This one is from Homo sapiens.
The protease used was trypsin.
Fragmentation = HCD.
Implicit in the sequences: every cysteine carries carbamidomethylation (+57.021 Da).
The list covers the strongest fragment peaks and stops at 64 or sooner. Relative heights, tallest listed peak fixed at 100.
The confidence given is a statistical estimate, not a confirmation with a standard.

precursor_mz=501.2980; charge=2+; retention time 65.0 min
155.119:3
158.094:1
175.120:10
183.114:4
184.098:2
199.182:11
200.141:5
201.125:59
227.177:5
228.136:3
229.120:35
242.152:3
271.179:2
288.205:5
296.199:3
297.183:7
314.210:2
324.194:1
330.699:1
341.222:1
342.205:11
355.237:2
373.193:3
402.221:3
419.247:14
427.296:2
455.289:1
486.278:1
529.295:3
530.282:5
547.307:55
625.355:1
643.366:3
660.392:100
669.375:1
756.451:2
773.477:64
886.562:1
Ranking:
1. N[+0.9840]LILQMLR (prob. 99%)
Modified residues: deamidation on N1; Molecular formula: C44H80N12O12S; Calculated mass: 1000.5739 Da; Mass error: +7.5 ppm; Bonds covered: 7 of 7; From protein: Testis-specific serine/threonine-protein kinase 4 (TSSK4, Q6SA08); Residues: 269-276; Organism: Homo sapiens; Order not fixed by the main ion series: none
Explained peaks: 660.392 [y5] | 773.477 [y6] | 201.125 [a2] | 547.307 [y4] | 229.120 [b2] | 419.247 [y3] | 199.182 [internal LI-CO] | 342.205 [b3] | 175.120 [y1] | 530.282 [y4-NH3] | 227.177 [internal LI] | 288.205 [y2] | 529.295 [y4-H2O] | 242.152 [internal LQ] | 402.221 [y3-NH3] | 643.366 [y5-NH3] | 373.193 [internal LQM] | 271.179 [y2-NH3] | 355.237 [internal ILQ] | 314.210 [a3] | 756.451 [y6-NH3] | 427.296 [a4] | 330.699 [y5 2+] | 158.094 [y1-NH3] | 486.278 [internal ILQM] | 455.289 [b4] | 324.194 [b3-H2O] | 886.562 [y7]